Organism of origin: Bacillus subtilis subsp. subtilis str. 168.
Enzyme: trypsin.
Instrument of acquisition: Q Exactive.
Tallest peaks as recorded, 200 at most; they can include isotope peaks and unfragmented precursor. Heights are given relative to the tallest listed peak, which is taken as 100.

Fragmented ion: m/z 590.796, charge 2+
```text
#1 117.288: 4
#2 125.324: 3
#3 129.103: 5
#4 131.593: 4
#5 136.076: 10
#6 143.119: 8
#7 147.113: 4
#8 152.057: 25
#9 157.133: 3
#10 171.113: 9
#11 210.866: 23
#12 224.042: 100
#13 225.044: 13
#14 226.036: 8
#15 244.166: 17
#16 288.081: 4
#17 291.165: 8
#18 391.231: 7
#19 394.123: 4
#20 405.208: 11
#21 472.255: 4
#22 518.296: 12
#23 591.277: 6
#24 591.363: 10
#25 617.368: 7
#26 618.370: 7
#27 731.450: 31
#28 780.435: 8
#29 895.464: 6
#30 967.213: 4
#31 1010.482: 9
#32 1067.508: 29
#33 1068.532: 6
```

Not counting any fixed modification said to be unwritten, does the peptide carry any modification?
No, there is none to report.

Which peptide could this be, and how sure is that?
IGDDYVLNGSK
How sure: 99%

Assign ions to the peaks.
147.113: y1
291.165: y3
405.208: y4
518.296: y5
617.368: y6
780.435: y7
895.464: y8
1010.482: y9
1067.508: y10
171.113: b2
129.103: y1-H2O
143.119: a2
394.123: int. DDY
136.076: imm Y

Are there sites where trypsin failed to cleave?
Missed sites: 0.

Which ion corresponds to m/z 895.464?
m/z 895.464 corresponds to y8, i.e. the last 8 residues (DYVLNGSK), charge 1+.

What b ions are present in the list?
b2.

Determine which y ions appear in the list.
y1, y3, y4, y5, y6, y7, y8, y9 and y10.